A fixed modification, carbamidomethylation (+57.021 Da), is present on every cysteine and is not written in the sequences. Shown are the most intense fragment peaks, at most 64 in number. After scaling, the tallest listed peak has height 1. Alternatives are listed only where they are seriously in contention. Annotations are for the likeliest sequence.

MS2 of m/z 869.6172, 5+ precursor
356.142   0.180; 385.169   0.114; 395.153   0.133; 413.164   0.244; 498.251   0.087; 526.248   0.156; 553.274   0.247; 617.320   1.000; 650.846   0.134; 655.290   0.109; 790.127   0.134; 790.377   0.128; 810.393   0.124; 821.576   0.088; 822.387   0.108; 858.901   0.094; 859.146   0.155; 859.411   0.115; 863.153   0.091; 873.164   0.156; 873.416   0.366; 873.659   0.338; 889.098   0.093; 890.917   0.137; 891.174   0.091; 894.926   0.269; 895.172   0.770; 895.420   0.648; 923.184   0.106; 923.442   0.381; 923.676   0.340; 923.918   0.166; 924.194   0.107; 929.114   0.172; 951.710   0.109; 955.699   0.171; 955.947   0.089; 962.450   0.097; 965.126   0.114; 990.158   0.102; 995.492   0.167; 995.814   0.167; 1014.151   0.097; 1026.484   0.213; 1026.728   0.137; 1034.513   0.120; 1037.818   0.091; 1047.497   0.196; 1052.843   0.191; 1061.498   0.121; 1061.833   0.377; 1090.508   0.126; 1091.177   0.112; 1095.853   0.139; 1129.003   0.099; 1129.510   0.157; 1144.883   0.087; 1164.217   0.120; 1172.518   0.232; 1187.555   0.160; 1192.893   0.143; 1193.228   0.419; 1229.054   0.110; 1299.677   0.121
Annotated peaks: 617.320 [y8²⁺] | 1193.228 [y28³⁺ isotope] | 923.442 [y6-NH3] | 413.164 [EGPE internal] | 1052.843 [y24³⁺] | 356.142 [PEE internal] | 995.492 [y22³⁺] | 526.248 [b5] | 1192.893 [y28³⁺] | 1095.853 [y25³⁺] | 655.290 [b6] | 1144.883 [y26³⁺] | 498.251 [a5]
Sequence: LEGPEEISGFEGDTVSLQCTYREELRDHRKYWCRK [tentative]

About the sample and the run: Species sampled: Homo sapiens. Recorded for this sample: material: urine; method: MStern blot, Q Exactive, 75 min gradient, DDA. The experiment used HCD for fragmentation.